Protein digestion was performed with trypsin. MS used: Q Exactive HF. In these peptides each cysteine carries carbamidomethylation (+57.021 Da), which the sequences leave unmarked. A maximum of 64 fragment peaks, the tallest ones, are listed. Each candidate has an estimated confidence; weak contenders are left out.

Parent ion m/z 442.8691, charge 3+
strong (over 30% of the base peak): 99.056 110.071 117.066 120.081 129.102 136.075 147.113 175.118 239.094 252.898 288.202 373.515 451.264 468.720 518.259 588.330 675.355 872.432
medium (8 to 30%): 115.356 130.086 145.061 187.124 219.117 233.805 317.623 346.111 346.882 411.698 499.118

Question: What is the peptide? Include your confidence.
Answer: GSM(ox)VNM(ox)SHYLR
Probability: 0.99

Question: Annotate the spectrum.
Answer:
110.071 → imm(H)
117.066 → a2
136.075 → imm(Y)
145.061 → b2
175.118 → y1
288.202 → y2
411.698 → y6^2+
451.264 → y3
468.720 → y7^2+
518.259 → y8^2+
675.355 → y5
872.432 → y7-64

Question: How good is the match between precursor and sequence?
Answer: Compared with the calculated m/z (442.8692), the error amounts to -0.1 ppm.

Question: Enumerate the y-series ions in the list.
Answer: y1, y2, y3, y5, y6, y7 and y8.

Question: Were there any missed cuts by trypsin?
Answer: No.